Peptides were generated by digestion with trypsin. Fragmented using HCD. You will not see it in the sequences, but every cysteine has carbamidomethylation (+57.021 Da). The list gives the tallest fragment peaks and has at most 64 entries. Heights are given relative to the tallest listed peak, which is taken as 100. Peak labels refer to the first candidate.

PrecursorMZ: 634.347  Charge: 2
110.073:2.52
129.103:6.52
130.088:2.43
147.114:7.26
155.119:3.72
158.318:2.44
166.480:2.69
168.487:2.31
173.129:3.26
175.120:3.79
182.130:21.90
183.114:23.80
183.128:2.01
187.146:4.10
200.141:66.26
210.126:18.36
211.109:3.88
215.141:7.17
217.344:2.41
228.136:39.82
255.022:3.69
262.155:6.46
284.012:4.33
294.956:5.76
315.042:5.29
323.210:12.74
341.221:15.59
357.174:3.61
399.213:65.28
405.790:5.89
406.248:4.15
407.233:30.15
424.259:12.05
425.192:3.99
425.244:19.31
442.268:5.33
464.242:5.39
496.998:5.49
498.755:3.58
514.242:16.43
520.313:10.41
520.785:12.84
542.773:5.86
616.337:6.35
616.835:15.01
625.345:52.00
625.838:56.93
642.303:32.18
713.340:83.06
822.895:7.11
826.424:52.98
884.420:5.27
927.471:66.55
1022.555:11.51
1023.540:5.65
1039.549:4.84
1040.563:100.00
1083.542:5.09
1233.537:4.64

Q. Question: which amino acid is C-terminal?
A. Arginine (R)

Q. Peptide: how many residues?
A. It has 11 residues.

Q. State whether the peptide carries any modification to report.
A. Affirmative: deamidation on N8.

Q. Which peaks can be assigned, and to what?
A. y1 175.120, y2 262.155, y3 399.213, y4 514.242, y5 642.303, y6 713.340, y6^2+ 357.174, y7 826.424, y8 927.471, y8^2+ 464.242, y9 1040.563, y9^2+ 520.785, b2 228.136, b3 341.221, b4 442.268, y9-H2O 1022.555, y9-NH3 1023.540, b2-H2O 210.126, b2-NH3 211.109, b3-H2O 323.210, b4-H2O 424.259, b4-NH3 425.244, a2 200.141, p-H2O^2+ 625.345, p-NH3^2+ 625.838, LT-CO internal 187.146, LT internal 215.141, imm H 110.073

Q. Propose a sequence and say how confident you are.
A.
1. QVLTLAQN[Deamidated]HSR (secure, 99%)

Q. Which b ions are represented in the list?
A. b2, b3 and b4.

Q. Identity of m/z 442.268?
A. It is b4 at m/z 442.268: the first 4 residues (QVLT), charge 1+.